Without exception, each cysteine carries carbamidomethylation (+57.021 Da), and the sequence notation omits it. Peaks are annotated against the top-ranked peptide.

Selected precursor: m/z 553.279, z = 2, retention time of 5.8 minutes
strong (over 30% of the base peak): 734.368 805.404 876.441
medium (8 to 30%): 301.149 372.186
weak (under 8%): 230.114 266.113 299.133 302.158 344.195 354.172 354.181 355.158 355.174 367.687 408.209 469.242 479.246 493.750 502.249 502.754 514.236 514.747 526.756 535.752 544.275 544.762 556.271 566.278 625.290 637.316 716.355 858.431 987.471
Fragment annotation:
408.21 → y4
479.25 → y5 +A
566.28 → y6 +S
637.32 → y7 +A
734.37 → y8 +P
367.69 → y8++
805.40 → y9 +A
876.44 → y10 +A
502.75 → y11++ +Q
230.11 → b2 +TQ
301.15 → b3 +A
372.19 → b4 +A
469.24 → b5 +P
716.36 → y8-H2O
858.43 → y10-H2O
987.47 → y11-NH3
493.75 → y11-H2O++
354.18 → b4-H2O
355.16 → b4-NH3
344.20 → a4
544.28 → prec-H2O++
544.76 → prec-NH3++
Interpretation: TQAAPASASSSK (confidence 99%)
Modifications: none; Explained intensity: 94%; Bonds covered: 8 of 11; Source protein: Mdg1 protein (DAPK24_052470, A0AAV5RDG2); Precursor neutral mass: 1104.543 Da; Order not shown by the fragments: S9-K12

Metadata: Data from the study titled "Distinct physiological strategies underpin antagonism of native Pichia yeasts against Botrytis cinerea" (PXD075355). Species in the dataset: Pichia kudriavzevii and Pichia kluyveri. The sample: material: cells from culture; treatment: mono-culture. The peptides result from digestion with trypsin. What were the spectra measured on? timsTOF Pro.